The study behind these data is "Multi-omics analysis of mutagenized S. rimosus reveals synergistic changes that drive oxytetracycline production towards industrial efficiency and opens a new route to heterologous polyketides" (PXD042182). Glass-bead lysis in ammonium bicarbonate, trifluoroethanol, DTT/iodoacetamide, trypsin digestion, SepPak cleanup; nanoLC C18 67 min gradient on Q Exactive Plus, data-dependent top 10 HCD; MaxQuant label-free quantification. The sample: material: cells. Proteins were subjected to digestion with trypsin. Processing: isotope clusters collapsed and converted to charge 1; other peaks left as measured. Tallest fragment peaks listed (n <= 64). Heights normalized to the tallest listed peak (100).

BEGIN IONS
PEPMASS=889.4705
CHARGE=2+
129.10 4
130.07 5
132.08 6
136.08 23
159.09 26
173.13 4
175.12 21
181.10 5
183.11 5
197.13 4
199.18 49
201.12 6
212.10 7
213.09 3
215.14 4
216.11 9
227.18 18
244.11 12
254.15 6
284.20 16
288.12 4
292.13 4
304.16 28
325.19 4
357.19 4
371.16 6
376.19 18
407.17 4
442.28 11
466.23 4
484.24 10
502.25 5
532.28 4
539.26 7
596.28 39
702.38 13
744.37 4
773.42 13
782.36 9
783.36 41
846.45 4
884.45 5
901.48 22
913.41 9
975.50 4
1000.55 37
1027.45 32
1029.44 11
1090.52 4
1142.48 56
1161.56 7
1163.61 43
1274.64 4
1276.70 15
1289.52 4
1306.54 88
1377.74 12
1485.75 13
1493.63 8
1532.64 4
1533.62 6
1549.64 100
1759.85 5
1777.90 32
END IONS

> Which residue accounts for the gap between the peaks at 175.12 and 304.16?
With a residue mass of 129.04, glutamate (E) matches the gap of 129.04.

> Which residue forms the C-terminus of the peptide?
Arginine (R).

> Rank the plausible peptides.
ISAETLYVQAGILDER (very strong)

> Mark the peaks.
{"175.12": "y1+", "304.16": "y2+", "532.28": "y4+", "702.38": "y6+", "773.42": "y7+", "901.48": "y8+", "1000.55": "y9+", "1163.61": "y10+", "1276.70": "y11+", "1377.74": "y12+", "201.12": "b2+", "502.25": "b5+", "884.45": "y8-NH3+", "183.11": "b2-H2O+", "254.15": "b3-H2O+", "484.24": "b5-H2O+", "173.13": "a2+", "284.20": "GIL internal", "288.12": "SAE internal", "136.08": "imm(Y)"}

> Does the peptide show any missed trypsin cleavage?
No, none.